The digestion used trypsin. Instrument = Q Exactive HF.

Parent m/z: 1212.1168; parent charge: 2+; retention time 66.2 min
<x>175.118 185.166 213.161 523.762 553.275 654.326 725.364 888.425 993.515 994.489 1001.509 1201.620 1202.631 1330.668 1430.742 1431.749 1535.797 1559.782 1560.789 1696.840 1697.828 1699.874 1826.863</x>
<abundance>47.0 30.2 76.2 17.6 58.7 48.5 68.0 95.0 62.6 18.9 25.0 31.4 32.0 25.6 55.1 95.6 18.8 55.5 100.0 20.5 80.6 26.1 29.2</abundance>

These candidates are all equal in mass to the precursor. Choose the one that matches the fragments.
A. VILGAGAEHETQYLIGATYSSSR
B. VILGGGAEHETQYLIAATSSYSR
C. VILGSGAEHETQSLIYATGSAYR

The answer is VILGSGAEHETQSLIYATGSAYR, option C. b and y ions with a match: 2 for A, 2 for B and 13 for C.

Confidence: almost certain, 99%
Annotation:
175.118 y1
185.166 a2
213.161 b2
553.275 y5
654.326 y6
725.364 y7
888.425 y8
993.515 b10
1001.509 y9
1201.620 y11
1202.631 y11 M+1
1430.742 y13
1431.749 y13 M+1
1535.797 b15
1559.782 y14
1560.789 y14 M+1
1696.840 y15